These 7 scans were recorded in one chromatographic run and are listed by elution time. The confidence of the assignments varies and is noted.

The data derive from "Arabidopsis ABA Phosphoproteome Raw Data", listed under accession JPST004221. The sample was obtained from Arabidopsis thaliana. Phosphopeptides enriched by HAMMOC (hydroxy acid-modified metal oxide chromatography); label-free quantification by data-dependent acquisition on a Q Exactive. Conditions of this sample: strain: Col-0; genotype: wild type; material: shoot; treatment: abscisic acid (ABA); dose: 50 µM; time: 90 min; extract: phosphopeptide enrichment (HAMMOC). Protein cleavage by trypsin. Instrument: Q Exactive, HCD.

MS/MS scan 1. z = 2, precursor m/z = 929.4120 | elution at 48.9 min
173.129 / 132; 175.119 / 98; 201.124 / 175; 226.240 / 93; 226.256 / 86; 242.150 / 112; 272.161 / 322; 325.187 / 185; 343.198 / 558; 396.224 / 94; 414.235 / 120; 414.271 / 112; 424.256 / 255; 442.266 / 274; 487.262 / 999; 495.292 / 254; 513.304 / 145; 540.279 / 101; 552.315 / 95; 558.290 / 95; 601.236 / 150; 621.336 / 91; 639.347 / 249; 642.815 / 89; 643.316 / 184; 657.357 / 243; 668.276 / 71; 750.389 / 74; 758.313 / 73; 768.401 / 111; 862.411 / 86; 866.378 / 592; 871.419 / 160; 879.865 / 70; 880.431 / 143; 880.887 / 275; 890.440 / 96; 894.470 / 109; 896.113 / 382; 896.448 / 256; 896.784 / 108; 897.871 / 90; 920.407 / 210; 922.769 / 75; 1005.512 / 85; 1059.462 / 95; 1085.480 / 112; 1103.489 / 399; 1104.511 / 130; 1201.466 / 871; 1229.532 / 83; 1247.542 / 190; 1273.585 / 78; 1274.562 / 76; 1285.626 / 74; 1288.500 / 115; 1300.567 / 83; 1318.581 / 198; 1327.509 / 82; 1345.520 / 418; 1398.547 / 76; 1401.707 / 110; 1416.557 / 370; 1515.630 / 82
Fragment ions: 175.119 = y1 +R; 487.262 = y5; 668.276 = y6 +T[Phospho]; 866.378 = y8 +PT; 1201.466 = y11 +PGT[Phospho]; 601.236 = y11^2; 1288.500 = y12 +S; 1345.520 = y13 +G; 1416.557 = y14 +A; 1515.630 = y15 +V; 758.313 = y15^2; 201.124 = b2 +TV; 272.161 = b3 +A; 343.198 = b4 +A; 442.266 = b5 +V; 513.304 = b6 +A; 657.357 = b8 +GS; 768.401 = y8-98; 1103.489 = y11-98; 1247.542 = y13-98; 1327.509 = y13-18; 1318.581 = y14-98; 1398.547 = y14-18; 325.187 = b4-18; 424.256 = b5-18; 495.292 = b6-18; 552.315 = b7-18; 639.347 = b8-18; 894.470 = b11-98; 1273.585 = b14-98; 173.129 = a2; 414.271 = a5; 880.431 = prec-98^2; 920.407 = prec-18^2; 242.150 = int. VAA
Top candidate: TVAAVAGSPGT[Phospho]PTT[Phospho]PGSAR
Confidence in the match: 0.95
Chemical formula: C71H122N22O32P2 | Explained intensity: 71%

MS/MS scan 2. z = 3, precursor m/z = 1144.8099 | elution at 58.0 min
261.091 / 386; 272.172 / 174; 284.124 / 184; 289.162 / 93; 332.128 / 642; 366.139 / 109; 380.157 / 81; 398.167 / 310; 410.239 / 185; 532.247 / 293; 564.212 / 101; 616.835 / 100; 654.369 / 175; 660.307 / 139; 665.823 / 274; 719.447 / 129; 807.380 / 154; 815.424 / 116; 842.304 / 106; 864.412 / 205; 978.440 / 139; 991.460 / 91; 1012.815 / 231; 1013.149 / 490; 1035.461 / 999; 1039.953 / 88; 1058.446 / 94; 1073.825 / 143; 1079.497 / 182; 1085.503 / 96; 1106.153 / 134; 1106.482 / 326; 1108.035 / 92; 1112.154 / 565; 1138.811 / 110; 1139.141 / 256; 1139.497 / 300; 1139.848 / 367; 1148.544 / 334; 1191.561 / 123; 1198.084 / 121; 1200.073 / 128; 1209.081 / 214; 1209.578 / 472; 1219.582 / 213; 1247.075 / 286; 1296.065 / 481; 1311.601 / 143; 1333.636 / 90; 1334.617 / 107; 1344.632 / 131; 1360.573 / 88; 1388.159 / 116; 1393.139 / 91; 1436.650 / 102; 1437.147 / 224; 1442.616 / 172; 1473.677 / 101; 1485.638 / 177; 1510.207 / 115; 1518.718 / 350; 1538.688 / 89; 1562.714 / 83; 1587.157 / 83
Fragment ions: 272.172 = y2 +PR; 654.369 = y5 +PER; 665.823 = y11^2; 864.412 = y14^2 +PYH; 1039.953 = y17^2 +PSS[Phospho]; 1296.065 = y22^2; 1485.638 = y25^2 +SYE; 261.091 = b2 +ME; 332.128 = b3 +A; 842.304 = b7; 616.835 = y11-98^2; 815.424 = y14-98^2; 1247.075 = y22-98^2; 1311.601 = y23-98^2; 1393.139 = y24-98^2; 1436.650 = y25-98^2; 1112.154 = prec-98^3; 1138.811 = prec-18^3; 1139.141 = prec-17^3; 1437.147 = y25-98^2 isotope
Top candidate: MEAMSYEPETNAPSS[Phospho]PYHPAGNRT[Phospho]PERPR
Confidence in the match: 0.80
Could also be: MEAMSYEPETNAPS[Phospho]SPYHPAGNRT[Phospho]PERPR [0.10]
These differ only in where the modification sits.

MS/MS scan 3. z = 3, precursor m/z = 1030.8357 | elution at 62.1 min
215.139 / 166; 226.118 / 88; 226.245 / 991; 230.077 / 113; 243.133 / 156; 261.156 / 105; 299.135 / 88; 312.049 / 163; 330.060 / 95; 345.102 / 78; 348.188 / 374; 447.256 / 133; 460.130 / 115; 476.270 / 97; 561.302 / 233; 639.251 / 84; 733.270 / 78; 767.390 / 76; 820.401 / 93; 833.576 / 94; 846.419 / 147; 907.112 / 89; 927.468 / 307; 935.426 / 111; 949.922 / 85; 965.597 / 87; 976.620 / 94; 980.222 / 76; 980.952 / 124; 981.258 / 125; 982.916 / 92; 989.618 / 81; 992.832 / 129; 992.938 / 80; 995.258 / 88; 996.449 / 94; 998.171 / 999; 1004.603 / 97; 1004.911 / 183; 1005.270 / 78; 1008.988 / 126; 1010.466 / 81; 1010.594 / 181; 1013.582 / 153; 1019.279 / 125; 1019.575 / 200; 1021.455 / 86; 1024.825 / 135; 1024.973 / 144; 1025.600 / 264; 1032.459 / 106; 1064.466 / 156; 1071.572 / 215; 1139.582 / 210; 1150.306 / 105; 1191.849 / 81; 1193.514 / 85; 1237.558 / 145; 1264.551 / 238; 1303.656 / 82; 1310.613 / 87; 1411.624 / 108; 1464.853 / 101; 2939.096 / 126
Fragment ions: 476.270 = y4; 846.419 = y8; 1071.572 = y10 +PK; 1303.656 = y12 +TM; 927.468 = y17^2; 639.251 = b5; 1237.558 = b10; 1010.466 = b17^2; 1139.582 = b10-98; 998.171 = prec-98^3; 1024.825 = prec-18^3
Top candidate: S[Phospho]RLSDEVQNKPPEQVTMPKPGTDVETK
Confidence in the match: 0.55

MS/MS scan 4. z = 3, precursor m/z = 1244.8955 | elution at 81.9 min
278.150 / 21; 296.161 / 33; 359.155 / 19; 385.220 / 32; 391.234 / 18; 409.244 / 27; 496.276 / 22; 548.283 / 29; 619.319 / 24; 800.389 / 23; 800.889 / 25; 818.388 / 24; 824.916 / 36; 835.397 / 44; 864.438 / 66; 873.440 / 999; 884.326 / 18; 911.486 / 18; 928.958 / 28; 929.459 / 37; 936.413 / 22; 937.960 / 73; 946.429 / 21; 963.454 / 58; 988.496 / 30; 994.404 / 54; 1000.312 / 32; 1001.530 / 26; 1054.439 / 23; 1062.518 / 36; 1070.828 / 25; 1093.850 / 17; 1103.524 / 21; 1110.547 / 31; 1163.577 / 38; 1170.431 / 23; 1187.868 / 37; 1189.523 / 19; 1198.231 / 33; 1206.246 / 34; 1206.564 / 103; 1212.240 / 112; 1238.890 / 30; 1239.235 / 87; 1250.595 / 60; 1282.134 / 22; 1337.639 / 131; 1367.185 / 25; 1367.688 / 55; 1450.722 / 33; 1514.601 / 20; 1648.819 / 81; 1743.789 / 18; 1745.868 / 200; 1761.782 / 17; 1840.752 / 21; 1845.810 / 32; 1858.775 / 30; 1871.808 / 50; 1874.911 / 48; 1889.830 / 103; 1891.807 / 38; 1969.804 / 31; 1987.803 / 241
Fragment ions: 385.220 = y3 +HTK; 548.283 = y4 +Y; 619.319 = y5 +A; 835.397 = y7 +SE; 963.454 = y8 +Q; 1062.518 = y9 +V; 1163.577 = y10 +T; 1250.595 = y11 +S; 1337.639 = y12 +S; 1450.722 = y13 +L; 1648.819 = y15 +PT; 824.916 = y15^2; 1745.868 = y16 +P; 873.440 = y16^2; 1874.911 = y17 +E; 937.960 = y17^2; 1282.134 = y24^2; 1367.185 = y26^2 +GL; 359.155 = b4; 1000.312 = b9; 1170.431 = b11 +GL; 1514.601 = b14 +KTD; 1858.775 = b18; 1987.803 = b19 +E; 994.404 = b19^2; 946.429 = y8-17; 864.438 = y16-18^2; 928.958 = y17-18^2; 929.459 = y17-17^2; 1743.789 = y32-17^2; 1840.752 = b18-18; 1889.830 = b19-98; 1969.804 = b19-18; 1189.523 = b23-18^2; 1212.240 = prec-98^3; 1238.890 = prec-18^3; 1239.235 = prec-17^3; 278.150 = int. PPT-18; 296.161 = int. PPT; 409.244 = int. PPTL; 496.276 = int. PPTLS; 1367.688 = y26^2 isotope
Top candidate: TAGETS[Phospho]EEDGLKTDASSVEPPTLSSTVQSEAYHTK
Confidence in the match: 0.65
Could also be: TAGET[Phospho]SEEDGLKTDASSVEPPTLSSTVQSEAYHTK [0.30]
These differ only in where the modification sits.

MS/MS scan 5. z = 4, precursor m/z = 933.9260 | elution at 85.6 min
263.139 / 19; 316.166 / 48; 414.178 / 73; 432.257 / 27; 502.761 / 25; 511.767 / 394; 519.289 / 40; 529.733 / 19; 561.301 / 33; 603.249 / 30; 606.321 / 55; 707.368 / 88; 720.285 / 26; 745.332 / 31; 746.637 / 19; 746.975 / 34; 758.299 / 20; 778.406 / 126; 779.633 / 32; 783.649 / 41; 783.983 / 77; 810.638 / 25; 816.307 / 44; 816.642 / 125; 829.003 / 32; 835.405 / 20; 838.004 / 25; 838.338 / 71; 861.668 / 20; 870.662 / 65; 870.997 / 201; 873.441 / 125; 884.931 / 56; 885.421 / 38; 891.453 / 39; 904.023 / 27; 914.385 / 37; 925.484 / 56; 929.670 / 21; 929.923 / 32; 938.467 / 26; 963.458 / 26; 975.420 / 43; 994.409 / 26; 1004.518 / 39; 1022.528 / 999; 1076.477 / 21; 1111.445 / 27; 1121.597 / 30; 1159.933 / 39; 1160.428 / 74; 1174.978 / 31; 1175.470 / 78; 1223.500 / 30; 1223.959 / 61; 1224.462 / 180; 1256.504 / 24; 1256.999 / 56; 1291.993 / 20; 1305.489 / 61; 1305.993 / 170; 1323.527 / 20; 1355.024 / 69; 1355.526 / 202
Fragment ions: 835.405 = y7; 963.458 = y8 +Q; 873.441 = y16^2; 994.409 = b19^2; 929.670 = prec-17^4; 929.923 = prec-17^4 isotope
Top candidate: TAGETS[Phospho]EEDGLKTDASSVEPPTLSSTVQSEAYHTK
Confidence in the match: 0.15
Could also be: TAGETSEEDGLKTDASS[Phospho]VEPPTLSSTVQSEAYHTK [0.15]; TAGETSEEDGLKTDAS[Phospho]SVEPPTLSSTVQSEAYHTK [0.10]; TAGET[Phospho]SEEDGLKTDASSVEPPTLSSTVQSEAYHTK [0.05]
These differ only in where the modification sits.

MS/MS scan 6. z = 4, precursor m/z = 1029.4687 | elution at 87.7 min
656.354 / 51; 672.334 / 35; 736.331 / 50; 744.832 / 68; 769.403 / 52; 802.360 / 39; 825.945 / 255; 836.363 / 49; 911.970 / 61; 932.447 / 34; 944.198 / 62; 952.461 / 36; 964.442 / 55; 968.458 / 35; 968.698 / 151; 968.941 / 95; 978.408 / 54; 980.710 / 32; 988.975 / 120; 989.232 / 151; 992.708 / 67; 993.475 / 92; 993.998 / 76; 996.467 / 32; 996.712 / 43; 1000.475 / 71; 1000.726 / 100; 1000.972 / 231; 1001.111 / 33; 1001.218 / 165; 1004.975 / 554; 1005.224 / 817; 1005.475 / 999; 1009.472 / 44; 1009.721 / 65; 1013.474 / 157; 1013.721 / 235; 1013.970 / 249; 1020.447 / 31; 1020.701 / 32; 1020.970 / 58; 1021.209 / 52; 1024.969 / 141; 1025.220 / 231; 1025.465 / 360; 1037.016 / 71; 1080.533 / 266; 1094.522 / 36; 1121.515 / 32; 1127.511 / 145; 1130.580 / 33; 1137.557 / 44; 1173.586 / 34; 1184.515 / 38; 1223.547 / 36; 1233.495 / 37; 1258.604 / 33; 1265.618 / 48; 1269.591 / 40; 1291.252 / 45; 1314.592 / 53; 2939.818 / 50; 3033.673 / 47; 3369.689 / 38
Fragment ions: 656.354 = y11^2; 769.403 = y13^2 +PE; 825.945 = y14^2 +L; 911.970 = y16^2 +GD; 1037.016 = y18^2 +SY; 1080.533 = y19^2 +S; 1173.586 = y21^2 +SV; 992.708 = y34^4; 736.331 = b6; 1223.547 = b10; 744.832 = b12^2 +HQ; 978.408 = b16^2; 672.334 = b6-64; 836.363 = b14-98^2; 1004.975 = prec-98^4; 1013.474 = prec-64^4; 1024.969 = prec-18^4; 1025.220 = prec-17^4; 1005.224 = prec-98^4 isotope; 1005.475 = prec-98^4 2nd isotope; 1013.721 = prec-64^4 isotope; 1013.970 = prec-64^4 2nd isotope; 1025.465 = prec-17^4 isotope
Top candidate: FPSM[Oxidation]EKPQFDHQNS[Phospho]SVSSYGDLPELQRPETSPLDR
Confidence in the match: 0.90
Chemical formula: C174H265N48O64PS | Explained intensity: 65%

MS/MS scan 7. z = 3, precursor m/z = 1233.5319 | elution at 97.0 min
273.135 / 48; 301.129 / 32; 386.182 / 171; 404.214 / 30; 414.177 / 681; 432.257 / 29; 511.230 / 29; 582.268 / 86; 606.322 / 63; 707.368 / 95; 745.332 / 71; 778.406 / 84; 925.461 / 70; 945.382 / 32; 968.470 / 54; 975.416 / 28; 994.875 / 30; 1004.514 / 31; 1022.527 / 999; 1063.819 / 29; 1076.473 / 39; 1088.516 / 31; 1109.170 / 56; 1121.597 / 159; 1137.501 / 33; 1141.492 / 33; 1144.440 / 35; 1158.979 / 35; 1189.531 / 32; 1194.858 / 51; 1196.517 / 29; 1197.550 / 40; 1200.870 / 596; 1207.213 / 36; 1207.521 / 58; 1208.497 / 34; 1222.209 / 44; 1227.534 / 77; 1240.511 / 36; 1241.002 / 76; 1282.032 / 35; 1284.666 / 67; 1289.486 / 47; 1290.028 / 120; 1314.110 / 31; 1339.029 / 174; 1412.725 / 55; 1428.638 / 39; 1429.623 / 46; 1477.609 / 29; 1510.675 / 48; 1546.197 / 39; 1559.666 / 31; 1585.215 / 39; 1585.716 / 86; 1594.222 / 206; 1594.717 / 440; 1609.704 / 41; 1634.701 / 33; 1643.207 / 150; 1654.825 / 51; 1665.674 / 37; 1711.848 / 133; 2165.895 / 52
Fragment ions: 432.257 = y4; 606.322 = y6 +SS; 707.368 = y7 +T; 778.406 = y8 +A; 1022.527 = y10 +PF; 1121.597 = y11 +V; 1284.666 = y12 +Y; 1412.725 = y13 +Q; 1654.825 = y16 +GGQ; 1711.848 = y17 +G; 968.470 = y19^2 +SH; 1137.501 = y23^2; 1643.207 = y32^2; 1141.492 = y33^3 +H; 414.177 = b3 +[Acetyl]-AYH; 511.230 = b4 +P; 582.268 = b5 +A; 745.332 = b6 +Y; 975.416 = b8 +TE; 1076.473 = b9 +T; 1207.521 = b10 +M; 1289.486 = b24^2; 1339.029 = b25^2 +V; 1004.514 = y10-18; 1088.516 = y23-98^2; 1197.550 = y25-98^2; 1428.638 = y29-98^2; 1594.222 = y32-98^2; 1634.701 = y32-17^2; 1665.674 = b16-98; 945.382 = b18-98^2; 1158.979 = b23-98^2; 1240.511 = b24-98^2; 386.182 = a3; 1200.870 = prec-98^3; 1227.534 = prec-18^3; 273.135 = int. YH-28; 301.129 = int. YH; 1241.002 = b24-98^2 isotope; 1594.717 = y32-98^2 isotope
Top candidate: [Acetyl]-AYHPAYTETMSMGGGS[Phospho]SHGGGQQYVPFATSSGSLR
Confidence in the match: 0.90
Chemical formula: C155H229N44O56PS2 | Explained intensity: 83%